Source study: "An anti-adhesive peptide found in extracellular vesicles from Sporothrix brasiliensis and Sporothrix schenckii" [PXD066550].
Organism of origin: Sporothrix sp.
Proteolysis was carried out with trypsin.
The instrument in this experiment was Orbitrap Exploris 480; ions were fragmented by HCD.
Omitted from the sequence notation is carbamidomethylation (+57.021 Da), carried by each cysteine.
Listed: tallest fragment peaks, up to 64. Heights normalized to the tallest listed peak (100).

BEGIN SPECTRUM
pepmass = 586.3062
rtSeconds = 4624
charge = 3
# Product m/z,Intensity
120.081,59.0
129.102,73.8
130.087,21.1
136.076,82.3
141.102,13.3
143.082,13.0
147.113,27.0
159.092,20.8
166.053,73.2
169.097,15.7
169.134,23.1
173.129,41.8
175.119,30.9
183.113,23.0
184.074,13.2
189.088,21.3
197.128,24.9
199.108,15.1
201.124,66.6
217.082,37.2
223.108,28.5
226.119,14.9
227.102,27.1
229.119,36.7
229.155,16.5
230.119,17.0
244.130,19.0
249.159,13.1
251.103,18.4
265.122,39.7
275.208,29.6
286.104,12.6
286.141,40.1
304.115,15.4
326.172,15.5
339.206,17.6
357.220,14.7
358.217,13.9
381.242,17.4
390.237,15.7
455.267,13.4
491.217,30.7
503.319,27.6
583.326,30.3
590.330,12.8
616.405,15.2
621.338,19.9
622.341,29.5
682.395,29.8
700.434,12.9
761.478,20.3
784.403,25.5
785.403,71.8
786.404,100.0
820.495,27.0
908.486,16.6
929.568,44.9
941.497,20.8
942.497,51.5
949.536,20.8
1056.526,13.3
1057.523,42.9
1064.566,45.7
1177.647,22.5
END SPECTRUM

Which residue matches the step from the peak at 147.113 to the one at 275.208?
The gap is 128.095, which matches lysine (K), residue mass 128.095.

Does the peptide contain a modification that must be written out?
No modification to report.

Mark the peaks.
120.081 [F immonium]; 129.102 [y1-H2O]; 130.087 [y1-NH3]; 136.076 [Y immonium]; 147.113 [y1]; 173.129 [a2]; 183.113 [b2-H2O]; 201.124 [b2]; 275.208 [y2]; 286.104 [internal SES-H2O]; 304.115 [internal SES]; 390.237 [y3]; 503.319 [y4]; 616.405 [y5]; 820.495 [y7]; 949.536 [y8]; 1064.566 [y9]; 1177.647 [y10]

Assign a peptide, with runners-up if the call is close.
{"LSESYLDEGFILDKK": "99%"}